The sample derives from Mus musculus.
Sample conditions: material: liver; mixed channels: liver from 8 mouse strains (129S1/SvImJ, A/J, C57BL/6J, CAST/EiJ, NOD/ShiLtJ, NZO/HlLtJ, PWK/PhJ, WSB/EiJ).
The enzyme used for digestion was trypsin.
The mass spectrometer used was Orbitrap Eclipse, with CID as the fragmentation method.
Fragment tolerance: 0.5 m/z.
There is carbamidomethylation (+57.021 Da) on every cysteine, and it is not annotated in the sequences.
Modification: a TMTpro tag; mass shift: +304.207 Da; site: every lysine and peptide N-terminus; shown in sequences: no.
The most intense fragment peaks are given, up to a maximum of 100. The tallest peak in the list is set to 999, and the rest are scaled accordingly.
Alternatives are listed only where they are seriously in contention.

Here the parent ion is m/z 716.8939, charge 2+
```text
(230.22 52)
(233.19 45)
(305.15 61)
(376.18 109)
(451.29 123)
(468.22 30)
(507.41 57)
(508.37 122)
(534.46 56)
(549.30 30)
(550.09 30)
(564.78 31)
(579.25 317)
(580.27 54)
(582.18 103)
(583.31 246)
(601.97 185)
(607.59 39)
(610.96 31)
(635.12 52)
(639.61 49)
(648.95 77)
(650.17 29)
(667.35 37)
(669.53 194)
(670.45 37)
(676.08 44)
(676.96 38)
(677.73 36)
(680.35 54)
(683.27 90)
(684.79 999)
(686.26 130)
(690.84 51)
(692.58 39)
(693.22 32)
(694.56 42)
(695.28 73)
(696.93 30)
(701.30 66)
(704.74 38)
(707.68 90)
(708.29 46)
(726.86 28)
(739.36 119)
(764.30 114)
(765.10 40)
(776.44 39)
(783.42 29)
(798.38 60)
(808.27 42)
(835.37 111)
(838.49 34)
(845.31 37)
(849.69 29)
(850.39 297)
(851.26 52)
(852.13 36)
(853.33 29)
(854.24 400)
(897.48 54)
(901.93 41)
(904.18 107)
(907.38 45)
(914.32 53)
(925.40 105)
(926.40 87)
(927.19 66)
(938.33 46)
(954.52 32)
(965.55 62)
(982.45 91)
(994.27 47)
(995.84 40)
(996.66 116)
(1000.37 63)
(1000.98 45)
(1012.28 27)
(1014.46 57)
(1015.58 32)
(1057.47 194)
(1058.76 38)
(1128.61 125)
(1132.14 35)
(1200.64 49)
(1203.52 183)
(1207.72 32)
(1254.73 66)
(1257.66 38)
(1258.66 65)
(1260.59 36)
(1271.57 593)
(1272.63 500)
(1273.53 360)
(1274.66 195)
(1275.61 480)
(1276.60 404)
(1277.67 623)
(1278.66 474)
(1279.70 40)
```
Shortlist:
- AMQESMK (fairly high, 90%)
Mods: only the fixed ones
Chemical formula: C48[13C]14H107N11[15N]4O18S2
Theoretical neutral mass: 1431.7711 Da
Matched intensity: 10%
Cleavages seen: 6 of 6
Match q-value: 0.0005
Protein's organism: Mus musculus
Measured neutral mass: 1431.773 Da
Order not fixed by the main ion series: none
Assigned peaks: 376.18 = b1 | 451.29 = y1 | 507.41 = b2 | 582.18 = y2 | 669.53 = y3 | 670.45 = y3 M+1 | 707.68 = p-H2O^2 | 764.30 = b4 | 798.38 = y4 | 982.45 = b6 | 1057.47 = y6